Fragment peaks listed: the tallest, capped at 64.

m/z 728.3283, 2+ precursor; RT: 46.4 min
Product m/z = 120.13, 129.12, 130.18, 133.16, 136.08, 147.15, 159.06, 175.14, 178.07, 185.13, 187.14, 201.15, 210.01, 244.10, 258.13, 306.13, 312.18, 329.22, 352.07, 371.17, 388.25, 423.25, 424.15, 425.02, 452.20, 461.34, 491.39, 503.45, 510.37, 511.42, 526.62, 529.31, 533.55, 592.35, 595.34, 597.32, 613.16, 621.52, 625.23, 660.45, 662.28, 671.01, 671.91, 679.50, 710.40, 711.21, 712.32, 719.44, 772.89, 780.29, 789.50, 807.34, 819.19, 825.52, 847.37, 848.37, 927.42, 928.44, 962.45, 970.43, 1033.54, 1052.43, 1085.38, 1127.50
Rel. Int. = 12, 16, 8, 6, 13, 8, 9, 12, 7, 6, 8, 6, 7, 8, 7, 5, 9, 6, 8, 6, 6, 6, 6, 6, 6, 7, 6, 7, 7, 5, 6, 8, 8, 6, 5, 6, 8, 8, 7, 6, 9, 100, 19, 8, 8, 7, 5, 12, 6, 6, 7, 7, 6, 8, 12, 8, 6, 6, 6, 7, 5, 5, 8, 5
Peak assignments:
* 175.14 = y(1)
* 329.22 = y(3)
* 529.31 = y(5)
* 660.45 = y(6)
* 807.34 = y(7)
* 970.43 = y(8)
* 1085.38 = y(9)
* 621.52 = y(10) 2+
* 671.01 = y(11) 2+
* 371.17 = b(3)
* 927.42 = b(7)
* 1127.50 = b(9)
* 312.18 = y(3)-NH3
* 187.14 = a(2)
* 719.44 = prec-H2O 2+
* 120.13 = imm F
* 136.08 = imm Y
Suggested sequence: DVRDYFMPCPGR
Match confidence: 99%
Elemental formula: C63H94N18O18S2
Explained intensity: 41%
Bond coverage: 9 of 11
Residues the ladder does not order: P8-C9, P10-G11

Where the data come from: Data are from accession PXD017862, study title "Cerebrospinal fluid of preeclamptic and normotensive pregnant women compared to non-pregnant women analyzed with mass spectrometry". The biological material was derived from Homo sapiens. CSF (1 mL) taken before anesthetic administration, centrifuged within one hour, stored at -80 °C; label-free LC-MS/MS on an Orbitrap Fusion Lumos. The sample: material: cerebrospinal fluid; clinical group: non-pregnant. Digested with trypsin. Acquisition: HCD on Orbitrap Fusion Lumos. Fragment masses are of low resolution, good to about 0.5 m/z.